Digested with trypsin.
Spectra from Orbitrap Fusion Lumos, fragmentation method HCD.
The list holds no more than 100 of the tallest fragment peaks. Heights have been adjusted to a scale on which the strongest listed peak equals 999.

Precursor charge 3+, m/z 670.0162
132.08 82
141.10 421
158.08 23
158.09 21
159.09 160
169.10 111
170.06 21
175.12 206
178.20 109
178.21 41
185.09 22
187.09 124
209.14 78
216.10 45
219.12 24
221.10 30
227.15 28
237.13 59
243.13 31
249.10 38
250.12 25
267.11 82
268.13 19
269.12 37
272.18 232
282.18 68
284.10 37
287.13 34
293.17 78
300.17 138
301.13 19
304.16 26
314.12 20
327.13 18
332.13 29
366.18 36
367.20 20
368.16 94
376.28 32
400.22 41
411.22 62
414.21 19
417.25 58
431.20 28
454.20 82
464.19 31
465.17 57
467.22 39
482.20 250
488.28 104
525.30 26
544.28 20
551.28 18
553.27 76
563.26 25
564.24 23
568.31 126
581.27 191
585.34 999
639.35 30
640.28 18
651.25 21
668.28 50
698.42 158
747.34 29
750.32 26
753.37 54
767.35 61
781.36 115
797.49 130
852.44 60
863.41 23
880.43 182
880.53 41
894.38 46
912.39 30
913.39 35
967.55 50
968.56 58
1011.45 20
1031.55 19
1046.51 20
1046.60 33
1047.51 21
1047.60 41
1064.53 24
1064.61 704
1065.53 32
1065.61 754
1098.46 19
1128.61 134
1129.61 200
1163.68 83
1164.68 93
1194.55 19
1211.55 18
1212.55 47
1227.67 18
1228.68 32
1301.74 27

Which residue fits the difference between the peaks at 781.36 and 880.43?
The gap comes to 99.07. The residue that fits is valine (V), residue mass 99.07.

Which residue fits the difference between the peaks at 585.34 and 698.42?
The match is leucine or isoleucine (L/I): gap 113.08, residue mass 113.08.

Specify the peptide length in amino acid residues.
Number of residues: 17.

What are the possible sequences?
LWNTEHVPSM[Oxidation]VLPALER [confident, 99%]

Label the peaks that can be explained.
158.09 y1-NH3, 159.09 imm W, 175.12 y1, 272.18 a2, 282.18 int. LPA, 287.13 y2-NH3, 293.17 y5++, 300.17 b2, 304.16 y2, 314.12 int. PSM[Oxidation]-H2O, 332.13 int. PSM[Oxidation], 366.18 int. EHV, 368.16 int. TEH, 400.22 y3-NH3, 411.22 int. PALE, 414.21 b3, 417.25 y3, 431.20 int. VPSM[Oxidation], 467.22 int. TEHV, 482.20 int. NTEH, 488.28 y4, 544.28 int. PSM[Oxidation]VL, 568.31 y5-NH3, 585.34 y5, 698.42 y6, 753.37 a6, 781.36 b6, 797.49 y7, 852.44 a7, 880.43 b7, 880.53 y8-CH4SO, 967.55 y9-CH4SO, 968.56 y9-CH4SO iso1, 1031.55 y9, 1046.51 b9-H2O, 1047.51 b9-H2O iso1, 1064.61 y10-CH4SO, 1065.61 y10-CH4SO iso1, 1128.61 y10, 1163.68 y11-CH4SO, 1164.68 y11-CH4SO iso1, 1211.55 b10, 1227.67 y11

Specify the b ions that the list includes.
b2, b3, b6, b7 and b10.